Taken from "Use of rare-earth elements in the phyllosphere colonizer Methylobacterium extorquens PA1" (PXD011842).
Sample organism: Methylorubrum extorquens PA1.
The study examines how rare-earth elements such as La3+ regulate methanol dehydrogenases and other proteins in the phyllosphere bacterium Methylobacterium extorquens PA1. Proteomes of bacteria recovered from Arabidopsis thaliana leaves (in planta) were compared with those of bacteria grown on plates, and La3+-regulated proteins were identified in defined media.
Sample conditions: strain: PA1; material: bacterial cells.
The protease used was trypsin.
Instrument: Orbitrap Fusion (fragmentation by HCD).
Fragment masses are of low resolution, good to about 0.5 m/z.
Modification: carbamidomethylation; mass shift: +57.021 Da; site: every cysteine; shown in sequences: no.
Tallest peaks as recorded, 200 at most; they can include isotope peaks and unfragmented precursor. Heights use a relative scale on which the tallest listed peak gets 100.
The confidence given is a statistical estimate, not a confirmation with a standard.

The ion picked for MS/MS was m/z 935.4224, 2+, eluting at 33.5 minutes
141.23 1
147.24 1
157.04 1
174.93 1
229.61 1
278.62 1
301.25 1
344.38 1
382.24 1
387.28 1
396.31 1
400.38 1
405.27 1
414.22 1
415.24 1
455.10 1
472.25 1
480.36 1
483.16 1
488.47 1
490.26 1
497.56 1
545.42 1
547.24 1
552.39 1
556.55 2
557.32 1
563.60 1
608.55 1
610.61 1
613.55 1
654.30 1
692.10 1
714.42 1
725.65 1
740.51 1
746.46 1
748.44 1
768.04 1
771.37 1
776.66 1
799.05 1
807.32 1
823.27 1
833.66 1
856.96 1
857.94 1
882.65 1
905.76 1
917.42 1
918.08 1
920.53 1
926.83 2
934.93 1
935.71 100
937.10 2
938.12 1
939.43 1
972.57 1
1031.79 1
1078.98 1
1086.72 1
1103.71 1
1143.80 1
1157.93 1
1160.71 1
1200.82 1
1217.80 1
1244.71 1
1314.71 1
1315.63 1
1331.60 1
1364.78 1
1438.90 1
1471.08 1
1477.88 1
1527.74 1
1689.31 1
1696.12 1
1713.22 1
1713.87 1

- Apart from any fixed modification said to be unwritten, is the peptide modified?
  No.

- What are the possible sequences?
  * FGGGGGGYGGGGGGGFDRGPAR (prob. 99%)

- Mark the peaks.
  926.83 is p-H2O++, 556.55 is y5, 1314.71 is b17, 400.38 is y4, 833.66 is y20++, 382.24 is y4-H2O, 1315.63 is b17 iso1, 1217.80 is y14, 920.53 is b13-H2O, 1527.74 is b19, 490.26 is b7, 776.66 is y18++, 472.25 is b7-H2O, 1143.80 is y13-NH3, 1086.72 is y12-NH3, 972.57 is y10-NH3, 1103.71 is y12, 1200.82 is y14-NH3, 1160.71 is y13, 405.27 is a6, 1477.88 is y17-NH3, 552.39 is y12++, 301.25 is b4-H2O

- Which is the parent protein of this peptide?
  Putative transcriptional regulator, cold shock protein (TK0001_2794, A0A1P8QSU0), residues 47 to 68 (not unique: other genes encoding it, 1).

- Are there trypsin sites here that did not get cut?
  1: after R18.